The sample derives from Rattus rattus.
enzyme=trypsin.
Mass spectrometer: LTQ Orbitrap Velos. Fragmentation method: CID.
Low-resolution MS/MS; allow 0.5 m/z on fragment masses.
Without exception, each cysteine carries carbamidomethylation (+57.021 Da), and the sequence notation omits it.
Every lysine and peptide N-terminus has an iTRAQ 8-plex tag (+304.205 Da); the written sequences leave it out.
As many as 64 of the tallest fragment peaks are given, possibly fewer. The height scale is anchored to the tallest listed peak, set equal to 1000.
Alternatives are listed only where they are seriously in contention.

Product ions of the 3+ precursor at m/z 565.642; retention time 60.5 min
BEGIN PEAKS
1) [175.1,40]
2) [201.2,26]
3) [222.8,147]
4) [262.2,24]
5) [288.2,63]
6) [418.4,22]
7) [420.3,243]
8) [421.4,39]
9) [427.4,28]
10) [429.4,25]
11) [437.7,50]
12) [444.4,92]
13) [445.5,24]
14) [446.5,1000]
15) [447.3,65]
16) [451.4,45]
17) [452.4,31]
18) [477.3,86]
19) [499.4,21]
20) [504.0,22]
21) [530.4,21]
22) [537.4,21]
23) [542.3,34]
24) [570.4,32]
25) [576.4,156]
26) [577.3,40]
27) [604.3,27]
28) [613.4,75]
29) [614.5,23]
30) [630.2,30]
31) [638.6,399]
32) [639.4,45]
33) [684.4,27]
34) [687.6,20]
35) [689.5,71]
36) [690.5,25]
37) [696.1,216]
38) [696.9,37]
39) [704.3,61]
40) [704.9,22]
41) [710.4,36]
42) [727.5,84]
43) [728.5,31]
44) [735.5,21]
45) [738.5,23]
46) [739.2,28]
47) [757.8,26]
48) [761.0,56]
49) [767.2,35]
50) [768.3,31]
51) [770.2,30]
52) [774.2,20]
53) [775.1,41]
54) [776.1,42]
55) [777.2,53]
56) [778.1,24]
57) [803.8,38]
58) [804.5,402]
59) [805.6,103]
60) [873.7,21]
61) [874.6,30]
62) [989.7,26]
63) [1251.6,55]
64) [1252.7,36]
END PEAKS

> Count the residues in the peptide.
A total of 12 residues.

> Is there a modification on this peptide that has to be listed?
No, none.

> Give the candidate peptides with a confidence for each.
DGVLDFNADRLR
Conf.: almost certain
Alternative assignments: none in contention

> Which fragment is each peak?
y1 (175.1); y2 (288.2); y3 (444.4); y3(2+) (222.8); y7(2+) (446.5); y8(2+) (504.0); y11(2+) (638.6); b1 (420.3); b2 (477.3); b3 (576.4); b4 (689.5); b5 (804.5); b9 (1251.6); b11(2+) (761.0); y3-17 (427.4); y4-17 (542.3); y5-17 (613.4); y6-17 (727.5); b10-17(2+) (696.1); b1 13C (421.4); y3 13C (445.5); b3 13C (577.3); y5-17 13C (614.5); b4 13C (690.5); y6-17 13C (728.5); b5 13C (805.6); b9 13C (1252.7)